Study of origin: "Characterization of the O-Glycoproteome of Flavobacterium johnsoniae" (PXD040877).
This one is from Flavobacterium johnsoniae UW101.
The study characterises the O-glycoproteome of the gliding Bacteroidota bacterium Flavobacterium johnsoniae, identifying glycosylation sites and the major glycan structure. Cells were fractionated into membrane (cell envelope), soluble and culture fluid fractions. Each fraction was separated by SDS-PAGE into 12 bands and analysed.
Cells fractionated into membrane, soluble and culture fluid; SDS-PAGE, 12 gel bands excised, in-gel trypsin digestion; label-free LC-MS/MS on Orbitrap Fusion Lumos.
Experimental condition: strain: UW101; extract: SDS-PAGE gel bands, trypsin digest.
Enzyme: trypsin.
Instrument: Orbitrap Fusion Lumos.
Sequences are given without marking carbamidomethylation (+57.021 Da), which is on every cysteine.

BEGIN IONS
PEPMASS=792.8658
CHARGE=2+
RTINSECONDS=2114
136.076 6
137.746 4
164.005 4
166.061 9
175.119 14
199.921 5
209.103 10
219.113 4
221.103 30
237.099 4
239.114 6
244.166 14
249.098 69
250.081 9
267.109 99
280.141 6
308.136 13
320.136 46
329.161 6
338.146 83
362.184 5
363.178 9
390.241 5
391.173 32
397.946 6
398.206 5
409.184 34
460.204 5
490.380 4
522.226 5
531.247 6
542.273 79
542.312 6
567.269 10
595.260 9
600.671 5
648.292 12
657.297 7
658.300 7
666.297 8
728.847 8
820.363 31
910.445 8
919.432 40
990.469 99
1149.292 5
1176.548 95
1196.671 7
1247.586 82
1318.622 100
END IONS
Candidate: EHAAWAVYDYGFR
Assignment confidence: near certain
Calculated monoisotopic mass: 1583.7157 Da
Backbone bonds with an ion: 9 of 12
Organism: Flavobacterium johnsoniae
Neutral mass: 1583.717 Da
Peak identities:
| m/z | ion |
|---|---|
| 1318.622 | y11 |
| 267.109 | b2 |
| 990.469 | y8 |
| 1176.548 | y9 |
| 338.146 | b3 |
| 1247.586 | y10 |
| 542.273 | y4 |
| 249.098 | b2-H2O |
| 320.136 | b3-H2O |
| 919.432 | y7 |
| 409.184 | b4 |
| 391.173 | b4-H2O |
| 820.363 | y6 |
| 175.119 | y1 |
| 648.292 | b6-H2O |
| 209.103 | HA internal |
| 567.269 | a5 |
| 595.260 | b5 |
| 666.297 | b6 |
| 657.297 | y5 |
| 239.114 | a2 |
| 280.141 | HAA internal |
| 136.076 | imm. Y |
| 329.161 | AAW internal |
| 362.184 | y3-NH3 |